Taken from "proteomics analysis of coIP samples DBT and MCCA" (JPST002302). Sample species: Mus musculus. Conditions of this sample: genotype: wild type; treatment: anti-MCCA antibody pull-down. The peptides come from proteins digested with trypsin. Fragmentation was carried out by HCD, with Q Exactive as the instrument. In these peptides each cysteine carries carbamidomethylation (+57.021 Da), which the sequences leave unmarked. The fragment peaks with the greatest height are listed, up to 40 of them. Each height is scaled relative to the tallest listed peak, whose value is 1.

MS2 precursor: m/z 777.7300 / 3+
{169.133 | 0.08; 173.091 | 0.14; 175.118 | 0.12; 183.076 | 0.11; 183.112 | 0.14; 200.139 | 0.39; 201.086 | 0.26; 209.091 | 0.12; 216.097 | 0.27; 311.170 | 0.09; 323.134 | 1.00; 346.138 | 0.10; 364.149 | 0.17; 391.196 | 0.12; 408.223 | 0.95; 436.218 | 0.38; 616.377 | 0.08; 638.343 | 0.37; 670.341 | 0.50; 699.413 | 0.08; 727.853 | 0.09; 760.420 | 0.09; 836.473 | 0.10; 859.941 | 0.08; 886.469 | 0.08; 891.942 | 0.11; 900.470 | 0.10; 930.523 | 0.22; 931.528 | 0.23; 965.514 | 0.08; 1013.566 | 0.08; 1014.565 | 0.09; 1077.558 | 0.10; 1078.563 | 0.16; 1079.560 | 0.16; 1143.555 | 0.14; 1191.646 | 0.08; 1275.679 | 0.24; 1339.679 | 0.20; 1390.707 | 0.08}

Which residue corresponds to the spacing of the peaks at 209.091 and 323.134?
The peaks are 114.043 apart, matching asparagine (N) with residue mass 114.043.

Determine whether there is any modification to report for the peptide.
Yes, it is modified: cyclisation to pyroglutamate on the N-terminus and oxidation on M15.

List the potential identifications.
[Gln->pyro-Glu]-QPNIISQLDPVNEHM[Oxidation]LNTIR
Probability: 0.99

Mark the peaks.
y1 (175.118), y5 (616.377), y7 (900.470), y9 (1143.555), y11 (1339.679), y11^2 (670.341), y12^2 (727.853), y15^2 (891.942), b2 (209.091), b3 (323.134), b4 (436.218), y6-CH4SO (699.413), y7-CH4SO (836.473), y8-CH4SO (965.514), y9-CH4SO (1079.560), y11-CH4SO (1275.679), y11-CH4SO^2 (638.343), y12-CH4SO (1390.707), y15-CH4SO^2 (859.941), a4 (408.223), internal PVN (311.170)

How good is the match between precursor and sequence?
Referenced to the computed m/z of 777.7302, the error is -0.3 ppm.

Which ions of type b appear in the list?
b2, b3 and b4.

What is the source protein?
ATP-dependent RNA helicase A (Dhx9, O70133), residues 1118 to 1137.

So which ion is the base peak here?
That peak, m/z 323.134, is b3: the first 3 residues (QPN), charge 1+.